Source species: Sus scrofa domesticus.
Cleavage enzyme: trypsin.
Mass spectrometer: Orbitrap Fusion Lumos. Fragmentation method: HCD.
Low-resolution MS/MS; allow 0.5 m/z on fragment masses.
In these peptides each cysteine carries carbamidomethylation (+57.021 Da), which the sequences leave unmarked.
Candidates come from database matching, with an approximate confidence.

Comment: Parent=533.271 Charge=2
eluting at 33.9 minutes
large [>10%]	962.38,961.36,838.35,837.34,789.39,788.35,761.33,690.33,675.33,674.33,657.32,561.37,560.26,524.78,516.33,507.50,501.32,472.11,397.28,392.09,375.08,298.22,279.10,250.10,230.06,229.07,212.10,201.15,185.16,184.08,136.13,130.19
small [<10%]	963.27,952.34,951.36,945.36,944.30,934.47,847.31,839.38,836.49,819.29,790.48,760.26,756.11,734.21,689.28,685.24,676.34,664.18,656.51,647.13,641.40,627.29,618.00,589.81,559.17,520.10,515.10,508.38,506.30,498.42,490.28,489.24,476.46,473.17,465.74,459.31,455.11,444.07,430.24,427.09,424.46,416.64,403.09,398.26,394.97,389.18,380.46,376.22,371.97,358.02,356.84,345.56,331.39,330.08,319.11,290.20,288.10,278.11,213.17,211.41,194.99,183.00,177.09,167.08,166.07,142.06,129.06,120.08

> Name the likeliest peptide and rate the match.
{"NNYNYVIR[Label:13C(6)15N(4)]": "secure, 99%"}

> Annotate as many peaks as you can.
837.34  y6
674.33  y5
560.26  y4
229.07  b2
838.35  y6 isotope
397.28  y3
298.22  y2
185.16  y1
675.33  y5 isotope
136.13  immonium Y
212.10  b2-NH3
561.37  y4 isotope
375.08  b3-NH3
201.15  a2
392.09  b3
657.32  y5-NH3
398.26  y3 isotope
934.47  y7-NH3
489.24  b4-NH3
506.30  b4
376.22  b3-NH3 isotope

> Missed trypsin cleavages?
Missed cleavages: none.

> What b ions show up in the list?
b2, b3 and b4.